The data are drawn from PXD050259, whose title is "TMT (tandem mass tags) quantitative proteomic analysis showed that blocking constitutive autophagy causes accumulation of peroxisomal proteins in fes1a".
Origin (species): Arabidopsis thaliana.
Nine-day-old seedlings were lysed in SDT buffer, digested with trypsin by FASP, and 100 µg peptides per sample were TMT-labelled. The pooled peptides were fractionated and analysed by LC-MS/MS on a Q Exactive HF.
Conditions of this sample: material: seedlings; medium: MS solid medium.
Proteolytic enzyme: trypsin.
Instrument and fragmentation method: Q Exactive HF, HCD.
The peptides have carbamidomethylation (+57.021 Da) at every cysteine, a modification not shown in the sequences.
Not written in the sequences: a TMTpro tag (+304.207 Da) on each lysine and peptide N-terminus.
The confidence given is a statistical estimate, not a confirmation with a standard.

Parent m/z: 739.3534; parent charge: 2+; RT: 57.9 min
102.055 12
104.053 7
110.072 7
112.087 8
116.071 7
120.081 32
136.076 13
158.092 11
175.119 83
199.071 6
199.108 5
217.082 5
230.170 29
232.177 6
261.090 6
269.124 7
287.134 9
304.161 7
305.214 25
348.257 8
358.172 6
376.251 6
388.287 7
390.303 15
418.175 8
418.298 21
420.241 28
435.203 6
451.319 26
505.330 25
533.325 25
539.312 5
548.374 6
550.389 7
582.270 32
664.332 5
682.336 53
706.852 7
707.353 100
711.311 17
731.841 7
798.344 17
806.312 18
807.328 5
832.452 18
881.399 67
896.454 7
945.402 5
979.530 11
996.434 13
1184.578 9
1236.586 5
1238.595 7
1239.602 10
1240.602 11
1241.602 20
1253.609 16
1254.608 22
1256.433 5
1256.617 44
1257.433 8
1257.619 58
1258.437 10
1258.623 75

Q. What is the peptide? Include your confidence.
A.
- LDM[Oxidation]SEFMER: 99%

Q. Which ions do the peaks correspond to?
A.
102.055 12 E immonium
104.053 7 M immonium
110.072 7 ?
112.087 8 R-NH3 immonium
116.071 7 ?
120.081 32 F immonium
136.076 13 ?
158.092 11 y1-NH3
175.119 83 y1
199.071 6 ?
199.108 5 ?
217.082 5 ?
230.170 29 ?
232.177 6 ?
261.090 6 ?
269.124 7 ?
287.134 9 y2-NH3
304.161 7 y2
305.214 25 whole tag
348.257 8 ?
358.172 6 ?
376.251 6 ?
388.287 7 ?
390.303 15 a1
418.175 8 y3-NH3
418.298 21 b1
420.241 28 ?
435.203 6 y3
451.319 26 ?
505.330 25 a2
533.325 25 b2
539.312 5 ?
548.374 6 ?
550.389 7 ?
582.270 32 y4
664.332 5 ?
682.336 53 ?
706.852 7 ?
707.353 100 precursor-CH4SO 2+
711.311 17 y5
731.841 7 ?
798.344 17 y6
806.312 18 ?
807.328 5 ?
832.452 18 ?
881.399 67 ?
896.454 7 ?
945.402 5 ?
979.530 11 ?
996.434 13 ?
1184.578 9 ?
1236.586 5 ?
1238.595 7 ?
1239.602 10 ?
1240.602 11 ?
1241.602 20 ?
1253.609 16 ?
1254.608 22 ?
1256.433 5 ?
1256.617 44 ?
1257.433 8 ?
1257.619 58 ?
1258.437 10 ?
1258.623 75 ?

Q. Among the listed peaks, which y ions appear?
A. y1, y2, y3, y4, y5 and y6.

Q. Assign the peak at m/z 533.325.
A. That's b2 at m/z 533.325, in other words the first 2 residues (LD), charge 1+.